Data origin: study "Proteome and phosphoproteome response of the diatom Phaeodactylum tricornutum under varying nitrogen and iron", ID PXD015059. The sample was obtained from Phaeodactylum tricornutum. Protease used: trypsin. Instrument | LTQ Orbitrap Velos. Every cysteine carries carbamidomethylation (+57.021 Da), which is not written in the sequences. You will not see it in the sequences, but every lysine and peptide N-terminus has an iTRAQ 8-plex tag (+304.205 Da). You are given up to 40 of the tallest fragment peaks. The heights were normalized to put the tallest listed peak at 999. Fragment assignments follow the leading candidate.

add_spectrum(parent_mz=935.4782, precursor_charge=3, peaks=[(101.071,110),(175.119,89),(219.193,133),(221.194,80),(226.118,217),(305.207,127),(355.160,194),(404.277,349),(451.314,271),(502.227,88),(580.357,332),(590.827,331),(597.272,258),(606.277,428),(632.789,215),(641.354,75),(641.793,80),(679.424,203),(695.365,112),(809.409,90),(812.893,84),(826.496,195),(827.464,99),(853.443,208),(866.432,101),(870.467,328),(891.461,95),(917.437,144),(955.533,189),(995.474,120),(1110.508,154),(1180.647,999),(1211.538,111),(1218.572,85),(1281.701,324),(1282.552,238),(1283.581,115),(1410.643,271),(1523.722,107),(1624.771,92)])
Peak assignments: imm Q at 101.071 | int PQ at 226.118 | int PQE at 355.160 | b1 at 404.277 | y1 at 451.314 | int PQEF at 502.227 | y2 at 580.357 | y7^2 at 590.827 | y8^2 at 641.354 | y3 at 679.424 | b4 at 695.365 | b6 at 809.409 | y4 at 826.496 | b7 at 866.432 | y5 at 955.533 | b8 at 995.474 | b9 at 1110.508 | y7 at 1180.647 | b10 at 1211.538 | y8 at 1281.701 | b12 at 1410.643 | b13 at 1523.722 | b14 at 1624.771
Likeliest peptide: VGSM[+15.9949]GGGEDTAQITPQEFVEK
Probability correct: 99%
Modified residues: oxidation on M4
Monoisotopic mass: 2803.4159 Da
Precursor error: -1.1 ppm
Explained intensity: 64%
Protein: FAD dependent oxidoreductase domain-containing protein (PHATRDRAFT_44549, B7FUG9)
Protein positions: 158-178
Species: Phaeodactylum tricornutum
Observed mass: 2803.413 Da